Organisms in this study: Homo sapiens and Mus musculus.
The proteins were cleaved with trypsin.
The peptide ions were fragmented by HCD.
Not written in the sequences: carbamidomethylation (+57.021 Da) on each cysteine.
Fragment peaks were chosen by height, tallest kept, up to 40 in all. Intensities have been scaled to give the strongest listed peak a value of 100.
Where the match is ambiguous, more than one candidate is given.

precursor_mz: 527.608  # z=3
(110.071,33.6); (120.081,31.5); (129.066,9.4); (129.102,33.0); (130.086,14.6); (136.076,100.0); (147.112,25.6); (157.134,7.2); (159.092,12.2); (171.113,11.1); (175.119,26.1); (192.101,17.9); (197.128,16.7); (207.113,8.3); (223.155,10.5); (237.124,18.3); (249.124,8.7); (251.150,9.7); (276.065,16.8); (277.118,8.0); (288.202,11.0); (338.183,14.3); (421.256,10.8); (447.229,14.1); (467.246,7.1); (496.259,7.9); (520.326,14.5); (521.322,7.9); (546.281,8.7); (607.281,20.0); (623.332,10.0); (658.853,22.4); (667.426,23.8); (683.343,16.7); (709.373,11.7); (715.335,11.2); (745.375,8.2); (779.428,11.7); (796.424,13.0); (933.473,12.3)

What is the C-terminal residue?
R (arginine).

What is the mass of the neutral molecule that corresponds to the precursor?
The m/z less the proton mass (1.00728), all multiplied by 3, is 1579.802 Da.

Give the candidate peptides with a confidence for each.
YTAAQLHLHWGQR [almost certain, 99%]

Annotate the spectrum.
imm H 110.071, imm Y 136.076, imm W 159.092, y1 175.119, LH-CO internal 223.155, a2 237.124, LH internal 251.150, y7++ 467.246, y4 546.281, y10++ 623.332, y11++ 658.853, y5 683.343, y12++ 709.373, y6 796.424, y7 933.473